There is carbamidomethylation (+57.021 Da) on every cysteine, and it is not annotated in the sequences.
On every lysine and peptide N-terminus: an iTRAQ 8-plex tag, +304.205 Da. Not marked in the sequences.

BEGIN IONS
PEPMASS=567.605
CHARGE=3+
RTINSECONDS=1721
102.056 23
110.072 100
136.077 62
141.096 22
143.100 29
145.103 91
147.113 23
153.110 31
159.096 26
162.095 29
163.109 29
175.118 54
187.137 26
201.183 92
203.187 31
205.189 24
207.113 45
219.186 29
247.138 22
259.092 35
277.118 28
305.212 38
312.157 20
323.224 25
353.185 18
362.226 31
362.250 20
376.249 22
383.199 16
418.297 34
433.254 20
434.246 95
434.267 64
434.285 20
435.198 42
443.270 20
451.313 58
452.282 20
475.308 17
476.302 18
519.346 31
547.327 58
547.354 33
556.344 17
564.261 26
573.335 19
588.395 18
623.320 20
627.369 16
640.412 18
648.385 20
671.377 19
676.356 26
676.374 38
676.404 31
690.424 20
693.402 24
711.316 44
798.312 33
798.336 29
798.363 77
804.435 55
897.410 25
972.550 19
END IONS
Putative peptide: ELEQVSFEMER - near certain
Calculated monoisotopic mass: 1699.8394 Da
Matched intensity: 24%
Backbone bonds with an ion: 8 of 10
Fragment assignments: {"175.12": "y1", "435.20": "y3", "711.32": "y5", "798.34": "y6", "897.41": "y7", "434.25": "b1", "547.33": "b2", "676.37": "b3", "804.44": "b4", "519.35": "a2", "648.39": "a3", "305.21": "whole tag"}

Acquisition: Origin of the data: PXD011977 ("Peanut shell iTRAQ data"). Taxonomy: Arachis hypogaea. The sample: run type: fraction series; material: shell; extract: high-pH reversed-phase peptide fraction; itraq channels: mixed treatment conditions. Peptides were produced with trypsin as the protease. Data were collected on TripleTOF 5600.